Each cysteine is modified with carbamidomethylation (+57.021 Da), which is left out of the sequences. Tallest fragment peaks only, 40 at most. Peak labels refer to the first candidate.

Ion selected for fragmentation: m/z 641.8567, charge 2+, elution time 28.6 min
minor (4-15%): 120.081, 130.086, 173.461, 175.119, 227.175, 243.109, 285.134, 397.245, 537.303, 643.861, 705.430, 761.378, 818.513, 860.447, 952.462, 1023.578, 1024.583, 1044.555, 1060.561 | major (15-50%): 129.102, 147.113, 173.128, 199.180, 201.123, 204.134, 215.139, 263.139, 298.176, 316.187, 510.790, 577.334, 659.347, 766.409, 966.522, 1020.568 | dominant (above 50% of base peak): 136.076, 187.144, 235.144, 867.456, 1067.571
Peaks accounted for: 147.113 y1+; 204.134 y2+; 577.334 y5+; 705.430 y6+; 818.513 y7+; 1020.568 y9+; 510.790 y9++; 263.139 b2+; 129.102 y1-H2O+; 130.086 y1-NH3+; 235.144 a2+; 136.076 Imm-Y
Rank 1: YVSDLKPYIGK
How sure: very high
Molecular formula: C61H95N13O17
Mass error: +1.5 ppm
Backbone bonds with an ion: 6 of 10
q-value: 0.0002
Precursor neutral mass: 1281.699 Da
Residues the ladder does not order: Y1-V2, S3-D4, P7-I9

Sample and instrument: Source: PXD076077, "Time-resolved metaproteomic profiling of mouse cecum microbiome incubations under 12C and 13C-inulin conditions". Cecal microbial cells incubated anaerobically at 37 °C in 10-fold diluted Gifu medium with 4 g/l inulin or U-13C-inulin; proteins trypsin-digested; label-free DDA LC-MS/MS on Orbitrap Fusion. Cleaved with trypsin. The spectra come from Orbitrap Fusion, and fragmentation was by HCD.